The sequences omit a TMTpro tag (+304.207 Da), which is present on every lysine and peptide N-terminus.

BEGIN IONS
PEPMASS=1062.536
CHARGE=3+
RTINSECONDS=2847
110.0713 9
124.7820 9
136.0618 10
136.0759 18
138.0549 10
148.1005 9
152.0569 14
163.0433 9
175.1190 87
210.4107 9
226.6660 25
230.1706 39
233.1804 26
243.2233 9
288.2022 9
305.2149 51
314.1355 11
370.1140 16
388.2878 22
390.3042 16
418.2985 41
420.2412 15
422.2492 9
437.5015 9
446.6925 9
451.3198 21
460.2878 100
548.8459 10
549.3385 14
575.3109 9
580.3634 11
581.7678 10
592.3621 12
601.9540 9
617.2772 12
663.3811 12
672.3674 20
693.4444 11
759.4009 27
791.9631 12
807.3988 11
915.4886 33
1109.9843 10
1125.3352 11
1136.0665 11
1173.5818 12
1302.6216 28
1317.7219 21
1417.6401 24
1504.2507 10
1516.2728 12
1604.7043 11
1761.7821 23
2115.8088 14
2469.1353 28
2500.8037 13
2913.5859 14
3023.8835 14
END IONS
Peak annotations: y1+ +R = 175.1190; y2+ +I = 288.2022; y4+ +TA = 460.2878; y5+ +D = 575.3109; y6+ +P = 672.3674; y7+ +S = 759.4009; y9+ +GV = 915.4886; y11+ +EE = 1173.5818; y12+ +E = 1302.6216; y13+ +D = 1417.6401; y17+ = 1761.7821; b1+ +L = 418.2985; b2+ +M = 549.3385; b3+ +N = 663.3811; b9++ = 791.9631; b15++ = 1136.0665; a1+ = 390.3042; PDT internal = 314.1355; whole tag = 305.2149
Best hit: LMNKSIEGTADDEEEGVSPDTAIR
Confidence: 99%
Chemical formula: C121[13C]14H223N31[15N]4O50S; Calculated monoisotopic mass: 3184.6055 Da; Matched intensity: 50%; Bond coverage: 15 of 23; Taxon: Homo sapiens

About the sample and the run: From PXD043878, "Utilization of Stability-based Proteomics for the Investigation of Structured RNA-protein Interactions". The material is from Homo sapiens. The sample: strain: LNCaP; material: nuclear lysate. Enzymatic digestion was performed using trypsin. Acquisition details: instrument Orbitrap Exploris 480, fragmentation HCD.